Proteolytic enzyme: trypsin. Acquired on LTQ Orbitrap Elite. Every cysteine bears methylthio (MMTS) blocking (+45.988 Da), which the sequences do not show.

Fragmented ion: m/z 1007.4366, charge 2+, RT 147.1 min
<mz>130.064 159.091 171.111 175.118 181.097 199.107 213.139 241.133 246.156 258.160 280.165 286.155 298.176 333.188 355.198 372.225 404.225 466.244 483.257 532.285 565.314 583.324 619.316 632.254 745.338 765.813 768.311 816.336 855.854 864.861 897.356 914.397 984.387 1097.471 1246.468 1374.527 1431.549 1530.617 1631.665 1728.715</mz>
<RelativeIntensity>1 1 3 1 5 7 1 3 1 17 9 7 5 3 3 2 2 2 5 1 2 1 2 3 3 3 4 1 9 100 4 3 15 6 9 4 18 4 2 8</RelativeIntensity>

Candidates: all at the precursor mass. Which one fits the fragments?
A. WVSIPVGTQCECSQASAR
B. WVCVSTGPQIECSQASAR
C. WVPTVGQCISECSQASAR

C = WVPTVGQCISECSQASAR.

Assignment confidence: very strong, 99%
Fragment ions:
175.12,y1
246.16,y2
333.19,y3
404.23,y4
532.29,y5
619.32,y6
768.31,y7
897.36,y8
984.39,y9
1097.47,y10
1246.47,y11
1374.53,y12
1431.55,y13
1530.62,y14
765.81,y14^2
1631.67,y15
816.34,y15^2
1728.72,y16
864.86,y16^2
914.40,y17^2
286.16,b2
583.32,b5
855.85,y16-H2O^2
466.24,b4-H2O
565.31,b5-H2O
258.16,a2
171.11,internal PT-CO
181.10,internal PT-H2O
199.11,internal PT
280.17,internal VPT-H2O
298.18,internal VPT
355.20,internal PTVG
483.26,internal PTVGQ
632.25,internal PTVGQC
159.09,imm. W